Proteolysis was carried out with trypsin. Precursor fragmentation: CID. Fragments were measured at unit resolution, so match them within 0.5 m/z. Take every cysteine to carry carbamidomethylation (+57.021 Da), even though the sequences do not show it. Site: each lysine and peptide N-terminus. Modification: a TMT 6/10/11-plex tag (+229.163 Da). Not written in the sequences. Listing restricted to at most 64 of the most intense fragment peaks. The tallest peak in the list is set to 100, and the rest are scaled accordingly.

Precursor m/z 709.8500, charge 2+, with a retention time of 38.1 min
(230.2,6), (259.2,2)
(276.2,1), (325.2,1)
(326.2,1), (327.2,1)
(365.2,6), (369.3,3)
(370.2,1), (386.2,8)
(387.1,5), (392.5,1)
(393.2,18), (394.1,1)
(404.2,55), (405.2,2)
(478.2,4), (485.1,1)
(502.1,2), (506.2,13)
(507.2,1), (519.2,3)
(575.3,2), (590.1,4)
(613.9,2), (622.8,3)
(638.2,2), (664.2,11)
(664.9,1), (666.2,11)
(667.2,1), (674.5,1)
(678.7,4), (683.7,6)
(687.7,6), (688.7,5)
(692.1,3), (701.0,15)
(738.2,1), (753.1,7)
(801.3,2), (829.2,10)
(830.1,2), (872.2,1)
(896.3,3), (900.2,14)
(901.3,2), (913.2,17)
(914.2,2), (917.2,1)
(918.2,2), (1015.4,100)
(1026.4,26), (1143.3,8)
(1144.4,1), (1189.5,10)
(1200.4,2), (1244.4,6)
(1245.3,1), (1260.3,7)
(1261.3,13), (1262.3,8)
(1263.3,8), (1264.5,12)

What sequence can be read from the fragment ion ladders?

The precursor is at m/z 709.8500, its charge is 2+, and its neutral mass is 1417.685 Da.

y ions in order from the C-terminus, measured from water plus a proton (19.018):
y(n) 404.2: +385.2 = an unassigned stretch
y(n) 519.2: +115.0 = D
y(n) 590.1: +70.9 = A
y(n) 753.1: +163.0 = Y
y(n) 913.2: +160.1 = C(+57.02)
y(n) 1026.4: +113.2 = L/I
Intact peptide (MH+) less the final y ion: 392.3 = Y with the terminal +229.16

b ladder, read from the N-terminal end, beginning with a proton (1.007):
b1 393.2: +392.2 = Y with the terminal +229.16
b2 506.2: +113.0 = L/I
b3 666.2: +160.0 = C(+57.02)
b4 829.2: +163.0 = Y
b5 900.2: +71.0 = A
b6 1015.4: +115.2 = D
b7 1143.3: +127.9 = Q
b8 1244.4: +101.1 = T
Subtract the last b ion from the whole peptide (MH+, less water): 156.3 = R

The match is the peptide YICYADQTR. Its calculated mass is 1417.686 Da. The ladders do not distinguish L from I.

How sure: near certain
Peak annotations: b6 = 1015.4 | y3 = 404.2 | y8 = 1026.4 | b1 = 393.2 | y7 = 913.2 | b5 = 900.2 | b2 = 506.2 | b3 = 666.2 | b4 = 829.2 | y3-H2O = 386.2 | b7 = 1143.3 | y6 = 753.1 | b8 = 1244.4 | a1 = 365.2 | a2 = 478.2 | y5 = 590.1 | y4 = 519.2 | y7-NH3 = 896.3 | y7 M+1 = 914.2 | y3 M+1 = 405.2 | b5 M+1 = 901.3 | b4 M+1 = 830.1 | b3 M+1 = 667.2 | b2 M+1 = 507.2 | b7 M+1 = 1144.4 | b1 M+1 = 394.1 | b8 M+1 = 1245.3